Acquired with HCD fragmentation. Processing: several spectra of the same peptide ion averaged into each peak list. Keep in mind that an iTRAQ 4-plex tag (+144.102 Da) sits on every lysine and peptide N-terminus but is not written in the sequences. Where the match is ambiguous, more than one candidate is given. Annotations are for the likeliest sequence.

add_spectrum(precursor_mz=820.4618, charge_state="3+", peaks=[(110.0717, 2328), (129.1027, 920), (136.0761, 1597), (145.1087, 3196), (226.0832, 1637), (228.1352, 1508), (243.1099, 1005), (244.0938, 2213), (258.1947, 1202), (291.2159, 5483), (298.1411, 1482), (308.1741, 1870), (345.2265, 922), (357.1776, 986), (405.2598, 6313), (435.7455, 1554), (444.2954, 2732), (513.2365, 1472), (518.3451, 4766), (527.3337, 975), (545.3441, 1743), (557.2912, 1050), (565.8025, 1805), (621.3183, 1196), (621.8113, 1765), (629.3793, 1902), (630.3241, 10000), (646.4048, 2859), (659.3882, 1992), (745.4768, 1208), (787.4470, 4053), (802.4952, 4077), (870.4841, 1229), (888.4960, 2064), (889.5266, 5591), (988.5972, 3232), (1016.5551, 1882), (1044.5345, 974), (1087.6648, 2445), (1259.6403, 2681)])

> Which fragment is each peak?
cleaved tag	145.1087
int NE-H2O	226.0832
int VQ	228.1352
int NQ	243.1099
int NE	244.0938
b1	258.1947
y1	291.2159
b2	345.2265
int NEI	357.1776
y2	405.2598
b3	444.2954
y3	518.3451
b4-H2O	527.3337
b4	545.3441
y4-NH3	629.3793
y4	646.4048
b5	659.3882
y5	745.4768
b6	787.4470
y6	802.4952
b7-H2O	870.4841
b7	888.4960
y7	889.5266
y8	988.5972
b8	1016.5551
y9	1087.6648
b10	1259.6403

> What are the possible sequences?
1. ISVTNQTQNEIVVSGVQINK (confidence 0.99)